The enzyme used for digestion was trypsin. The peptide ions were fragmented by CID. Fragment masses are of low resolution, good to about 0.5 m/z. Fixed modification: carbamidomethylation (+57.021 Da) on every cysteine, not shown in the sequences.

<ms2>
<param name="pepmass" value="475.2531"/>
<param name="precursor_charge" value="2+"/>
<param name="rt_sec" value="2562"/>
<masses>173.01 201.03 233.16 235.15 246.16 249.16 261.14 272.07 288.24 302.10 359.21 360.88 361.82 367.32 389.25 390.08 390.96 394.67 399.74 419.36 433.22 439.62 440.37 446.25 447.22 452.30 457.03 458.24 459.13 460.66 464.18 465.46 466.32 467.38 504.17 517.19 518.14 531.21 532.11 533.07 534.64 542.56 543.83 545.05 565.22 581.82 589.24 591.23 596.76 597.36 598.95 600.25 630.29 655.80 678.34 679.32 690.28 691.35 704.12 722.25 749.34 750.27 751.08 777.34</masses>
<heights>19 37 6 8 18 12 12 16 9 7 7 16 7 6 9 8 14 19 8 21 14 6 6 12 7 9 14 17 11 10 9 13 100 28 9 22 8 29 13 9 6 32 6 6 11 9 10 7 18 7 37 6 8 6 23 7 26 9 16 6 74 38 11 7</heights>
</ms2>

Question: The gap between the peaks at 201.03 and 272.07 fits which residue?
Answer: Taking the difference yields 71.04, in agreement with alanine (A), residue mass 71.04.

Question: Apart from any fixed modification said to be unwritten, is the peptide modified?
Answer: No, there is none to report.

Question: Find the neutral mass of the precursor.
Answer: By the relation M = (m/z − 1.00728) × 2, M is 948.492 Da.

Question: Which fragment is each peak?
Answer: 246.16 is y2+, 531.21 is y5+, 678.34 is y6+, 749.34 is y7+, 439.62 is y8++, 201.03 is b2+, 272.07 is b3+, 589.24 is b6+, 458.24 is b5-H2O+, 173.01 is a2+, 466.32 is p-H2O++, 532.11 is y5+ isotope, 679.32 is y6+ isotope, 750.27 is y7+ isotope

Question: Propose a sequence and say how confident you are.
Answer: AEAFGIDVK - almost certain

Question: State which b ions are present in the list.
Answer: b2, b3 and b6.